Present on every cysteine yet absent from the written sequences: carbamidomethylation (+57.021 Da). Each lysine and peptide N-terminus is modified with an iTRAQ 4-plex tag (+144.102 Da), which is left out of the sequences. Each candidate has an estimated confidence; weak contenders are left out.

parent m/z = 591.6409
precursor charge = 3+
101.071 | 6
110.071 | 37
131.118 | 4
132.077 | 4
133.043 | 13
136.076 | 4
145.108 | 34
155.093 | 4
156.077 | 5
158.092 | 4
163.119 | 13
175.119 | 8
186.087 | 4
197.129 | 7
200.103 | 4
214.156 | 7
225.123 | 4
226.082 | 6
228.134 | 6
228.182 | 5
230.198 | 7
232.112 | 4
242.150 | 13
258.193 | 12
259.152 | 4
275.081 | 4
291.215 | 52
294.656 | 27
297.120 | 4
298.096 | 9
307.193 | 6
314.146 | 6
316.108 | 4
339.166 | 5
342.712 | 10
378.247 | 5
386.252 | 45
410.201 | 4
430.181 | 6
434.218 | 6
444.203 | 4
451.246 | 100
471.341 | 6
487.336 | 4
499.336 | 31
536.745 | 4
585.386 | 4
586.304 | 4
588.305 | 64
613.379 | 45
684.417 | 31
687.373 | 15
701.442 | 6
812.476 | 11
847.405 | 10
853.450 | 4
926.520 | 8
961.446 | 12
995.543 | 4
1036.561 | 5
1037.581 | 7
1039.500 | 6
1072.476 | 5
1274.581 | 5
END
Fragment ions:
291.215 y(1) +K
451.246 y(2) +C
588.305 y(3) +H
294.656 y(3)++
687.373 y(4) +V
847.405 y(5) +C
961.446 y(6) +N
1274.581 y(9) +NAQ
258.193 b(1) +L
386.252 b(2) +Q
499.336 b(3) +I
613.379 b(4) +N
684.417 b(5) +A
812.476 b(6) +Q
926.520 b(7) +N
434.218 y(2)-NH3
1072.476 y(7)-NH3
536.745 y(7)-NH3++
230.198 a(1)
471.341 a(3)
585.386 a(4)
158.092 NA-CO internal
186.087 NA internal
200.103 AQ internal
214.156 QI-CO internal
228.134 IN internal
242.150 QI internal
275.081 NC internal
298.096 HC internal
314.146 NAQ internal
101.071 immonium Q
110.071 immonium H
133.043 immonium C(cam)
145.108 cleaved tag
Top candidate: LQINAQNCVHCK (high)
Mods: only the fixed ones | Molecular formula: C68[13C]6H125N23[15N]2O21S2 | Theoretical neutral mass: 1771.9065 Da | Error: -3.2 ppm | From protein: Electron transfer flavoprotein-ubiquinone oxidoreductase, mitochondrial (Etfdh, Q921G7) | Protein's organism: Mus musculus | Measured neutral mass: 1771.901 Da | Order not shown by the fragments: none

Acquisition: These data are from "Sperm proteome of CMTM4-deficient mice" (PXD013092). Sample organism: Mus musculus. Conditions of this sample: material: sperm; itraq mix: Cmtm4 knockout and wild type. The sample was digested using trypsin. The experiment used Q Exactive as its mass spectrometer.